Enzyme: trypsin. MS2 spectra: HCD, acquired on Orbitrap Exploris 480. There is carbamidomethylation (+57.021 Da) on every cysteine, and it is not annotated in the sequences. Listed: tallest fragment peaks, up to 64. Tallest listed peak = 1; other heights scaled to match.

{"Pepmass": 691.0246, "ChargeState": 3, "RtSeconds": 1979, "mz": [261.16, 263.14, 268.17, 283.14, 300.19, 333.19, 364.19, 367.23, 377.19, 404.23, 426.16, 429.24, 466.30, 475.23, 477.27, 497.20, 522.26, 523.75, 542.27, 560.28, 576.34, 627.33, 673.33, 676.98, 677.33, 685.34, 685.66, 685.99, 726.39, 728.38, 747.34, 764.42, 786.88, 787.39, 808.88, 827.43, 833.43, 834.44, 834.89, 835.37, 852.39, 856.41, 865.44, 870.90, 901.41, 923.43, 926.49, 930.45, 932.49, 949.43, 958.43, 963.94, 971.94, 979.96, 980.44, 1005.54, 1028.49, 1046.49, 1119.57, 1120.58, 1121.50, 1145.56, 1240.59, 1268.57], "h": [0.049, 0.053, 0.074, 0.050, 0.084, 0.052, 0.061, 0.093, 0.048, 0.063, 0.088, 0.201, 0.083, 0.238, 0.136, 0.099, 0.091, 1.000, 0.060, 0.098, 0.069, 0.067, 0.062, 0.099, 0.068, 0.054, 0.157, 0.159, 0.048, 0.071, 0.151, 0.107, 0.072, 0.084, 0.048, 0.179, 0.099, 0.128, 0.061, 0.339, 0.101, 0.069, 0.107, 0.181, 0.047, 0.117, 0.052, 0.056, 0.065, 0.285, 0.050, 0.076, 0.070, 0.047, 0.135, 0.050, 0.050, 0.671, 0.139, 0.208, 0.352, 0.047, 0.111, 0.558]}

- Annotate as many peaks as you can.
  int PAV (268.17), b3+ (300.19), int PAVV (367.23), b4+ (429.24), int PAVVV (466.30), y9++ (475.23), y4+ (522.26), y10++ (523.75), b5-H2O+ (542.27), b5+ (560.28), parent-NH3+++ (685.34), b7+ (728.38), b8+ (827.43), y8+ (852.39), b9+ (926.49), y9+ (949.43), y10-H2O+ (1028.49), y10+ (1046.49), y11+ (1145.56)

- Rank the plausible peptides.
  TVVEMPAVVVPPGASDFEAR (very strong)

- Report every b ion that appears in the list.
  b3, b4, b5, b7, b8 and b9.